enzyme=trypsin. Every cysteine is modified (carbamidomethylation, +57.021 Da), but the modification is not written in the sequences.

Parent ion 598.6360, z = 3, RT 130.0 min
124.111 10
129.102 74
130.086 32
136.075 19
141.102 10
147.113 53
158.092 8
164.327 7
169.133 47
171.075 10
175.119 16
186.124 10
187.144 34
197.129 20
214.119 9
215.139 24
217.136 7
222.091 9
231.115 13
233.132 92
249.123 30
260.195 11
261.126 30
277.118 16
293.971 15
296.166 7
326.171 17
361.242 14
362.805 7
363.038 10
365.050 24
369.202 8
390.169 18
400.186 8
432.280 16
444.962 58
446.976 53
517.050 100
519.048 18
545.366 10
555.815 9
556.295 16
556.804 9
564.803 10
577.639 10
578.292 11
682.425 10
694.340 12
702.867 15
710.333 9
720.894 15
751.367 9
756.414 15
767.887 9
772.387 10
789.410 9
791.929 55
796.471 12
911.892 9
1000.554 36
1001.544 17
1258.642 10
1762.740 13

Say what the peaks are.
y1 +K = 147.113; y2 +L = 260.195; y3 +T = 361.242; y4 +A = 432.280; y5 +L = 545.366; y6 +H = 682.425; y7 +N = 796.471; y9 +GF = 1000.554; y10++ +Q = 564.803; y12++ +FE = 702.867; b2 +M(ox)L = 261.126; b3 +E = 390.169; y1-H2O = 129.102; y1-NH3 = 130.086; y10-H2O++ = 555.815; y10-NH3++ = 556.295; b2-CH4SO = 197.129; b3-CH4SO = 326.171; a2 = 233.132

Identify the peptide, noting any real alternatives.
M(ox)LEFEQGFNHLATLK
Chance of being right: 0.99